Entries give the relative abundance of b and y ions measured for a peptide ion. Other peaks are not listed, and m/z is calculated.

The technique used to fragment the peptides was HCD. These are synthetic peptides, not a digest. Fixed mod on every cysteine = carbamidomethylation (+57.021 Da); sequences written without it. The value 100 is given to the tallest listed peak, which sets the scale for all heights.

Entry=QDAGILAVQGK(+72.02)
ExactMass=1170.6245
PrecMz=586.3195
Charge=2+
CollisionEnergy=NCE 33
     mass intensity assignment
  244.093        96        b2
  276.155         9        y2
  315.130       100        b3
  429.258         1      y8++
  485.235         7        b5
  598.320         3        b6
  669.357         1        b7
  857.509        46        y8
  896.484         1        b9
  928.546        40        y9
END

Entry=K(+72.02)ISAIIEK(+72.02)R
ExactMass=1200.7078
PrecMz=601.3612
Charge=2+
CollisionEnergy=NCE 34
     mass intensity assignment
  175.119        11        y1
  314.207        10        b2
  375.235         9        y2
  401.239         6        b3
  401.245         6      y6++
  472.277         4        b4
  504.278         6        y3
  585.361         1        b5
  617.362        13        y4
  730.446        11        y5
  801.483        13        y6
  888.515       100        y7
 1001.599        11        y8
END

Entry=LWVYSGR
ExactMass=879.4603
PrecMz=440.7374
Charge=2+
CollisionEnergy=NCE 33
     mass intensity assignment
  175.119        13        y1
  232.140         3        y2
  300.171        21        b2
  319.172         9        y3
  399.239         1        b3
  482.236        46        y4
  581.304       100        y5
  767.383        21        y6
END

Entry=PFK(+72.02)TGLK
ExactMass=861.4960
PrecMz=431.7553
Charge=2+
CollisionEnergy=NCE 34
     mass intensity assignment
  147.113        54        y1
  245.128        11        b2
  260.197        17        y2
  317.218        28        y3
  383.229         2      y6++
  418.266        56        y4
  445.245        20        b3
  546.292         5        b4
  603.314         7        b5
  618.382        60        y5
  716.398         2        b6
  765.451       100        y6
END